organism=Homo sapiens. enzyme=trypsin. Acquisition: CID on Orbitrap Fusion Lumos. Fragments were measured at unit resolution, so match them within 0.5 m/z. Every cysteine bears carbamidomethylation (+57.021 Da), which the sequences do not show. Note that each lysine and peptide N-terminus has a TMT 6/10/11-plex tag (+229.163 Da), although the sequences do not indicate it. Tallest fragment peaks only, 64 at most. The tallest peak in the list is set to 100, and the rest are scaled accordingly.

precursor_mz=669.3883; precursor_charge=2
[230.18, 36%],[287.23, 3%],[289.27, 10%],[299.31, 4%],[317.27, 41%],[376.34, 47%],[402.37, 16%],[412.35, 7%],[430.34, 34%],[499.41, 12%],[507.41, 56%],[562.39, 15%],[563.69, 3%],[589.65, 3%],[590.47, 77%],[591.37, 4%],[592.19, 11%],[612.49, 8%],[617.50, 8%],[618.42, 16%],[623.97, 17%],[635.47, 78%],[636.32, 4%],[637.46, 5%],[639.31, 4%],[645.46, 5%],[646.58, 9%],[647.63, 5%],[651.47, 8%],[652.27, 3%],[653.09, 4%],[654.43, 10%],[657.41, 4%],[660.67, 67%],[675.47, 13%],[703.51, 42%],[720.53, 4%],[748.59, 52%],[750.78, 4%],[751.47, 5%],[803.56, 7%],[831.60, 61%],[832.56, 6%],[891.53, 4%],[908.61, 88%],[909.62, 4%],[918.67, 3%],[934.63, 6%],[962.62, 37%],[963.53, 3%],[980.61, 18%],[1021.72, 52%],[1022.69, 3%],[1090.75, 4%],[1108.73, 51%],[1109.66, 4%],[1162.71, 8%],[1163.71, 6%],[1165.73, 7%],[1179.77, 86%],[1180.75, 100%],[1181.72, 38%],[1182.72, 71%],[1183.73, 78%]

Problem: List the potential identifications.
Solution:
* SLCIQMK, probability 0.99

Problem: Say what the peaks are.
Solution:
y1: 376.34
y2: 507.41
y3: 635.47
y4: 748.59
y5: 908.61
y6: 1021.72
b1: 317.27
b2: 430.34
b3: 590.47
b4: 703.51
b5: 831.60
b6: 962.62
y3-H2O: 617.50
y3-NH3: 618.42
y5-NH3: 891.53
b2-H2O: 412.35
a1: 289.27
a2: 402.37
a3: 562.39
a4: 675.47
a5: 803.56
a6: 934.63
parent-H2O(2+): 660.67
b3 13C: 591.37
y3 13C: 636.32
b5 13C: 832.56
y5 13C: 909.62
b6 13C: 963.53
y6 13C: 1022.69

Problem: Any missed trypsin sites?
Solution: No missed sites.